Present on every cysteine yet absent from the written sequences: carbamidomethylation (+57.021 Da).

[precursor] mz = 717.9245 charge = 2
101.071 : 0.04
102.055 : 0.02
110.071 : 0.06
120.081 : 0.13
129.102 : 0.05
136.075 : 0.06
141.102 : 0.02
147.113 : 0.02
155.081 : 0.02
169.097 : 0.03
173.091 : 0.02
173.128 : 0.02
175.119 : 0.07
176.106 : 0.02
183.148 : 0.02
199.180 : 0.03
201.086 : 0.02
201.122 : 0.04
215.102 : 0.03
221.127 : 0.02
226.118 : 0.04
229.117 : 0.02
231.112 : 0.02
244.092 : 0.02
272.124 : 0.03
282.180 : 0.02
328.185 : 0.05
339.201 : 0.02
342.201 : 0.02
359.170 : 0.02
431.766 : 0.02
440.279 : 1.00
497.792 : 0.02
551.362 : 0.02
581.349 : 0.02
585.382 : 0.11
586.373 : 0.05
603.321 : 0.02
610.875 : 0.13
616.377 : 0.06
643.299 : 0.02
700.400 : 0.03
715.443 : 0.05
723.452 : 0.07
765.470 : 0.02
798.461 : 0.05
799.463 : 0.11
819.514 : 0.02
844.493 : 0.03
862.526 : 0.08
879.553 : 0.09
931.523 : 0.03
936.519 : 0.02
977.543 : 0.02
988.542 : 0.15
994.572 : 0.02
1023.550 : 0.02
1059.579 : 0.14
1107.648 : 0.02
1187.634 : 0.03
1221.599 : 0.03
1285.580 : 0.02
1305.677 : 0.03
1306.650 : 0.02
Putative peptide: VDILDPALLRPGR - strong, 90%
Modifications: none
Molecular formula: C64H111N19O18
Precursor error: -0.7 ppm
Intensity explained: 49%
Cleavages seen: 5 of 12
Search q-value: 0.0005
Taxon: Mytilus edulis
Residues the ladder does not order: V1-D2, P6-G12
Matched peaks: y1 175.119, y8 879.553, y8(2+) 440.279, y9 994.572, y9(2+) 497.792, y11(2+) 610.875, b2 215.102, b3 328.185, y5-17 581.349, y7-17 765.470, y8-17 862.526, y8-17(2+) 431.766, y9-17 977.543, internal PA-28 141.102, internal PG 155.081, internal PA 169.097, internal DI-28 201.122, internal DI 229.117, internal PAL 282.180, internal DIL 342.201, internal PALLR 551.362

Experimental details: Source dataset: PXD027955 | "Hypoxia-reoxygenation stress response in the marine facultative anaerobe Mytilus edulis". The biological source of the sample is Mytilus edulis. The sample: material: digestive gland mitochondria; extract: phosphoprotein enrichment; treatment: hypoxia-reoxygenation (10 min anoxia, 15 min reoxygenation). Digestion: trypsin. Instrument = Q Exactive.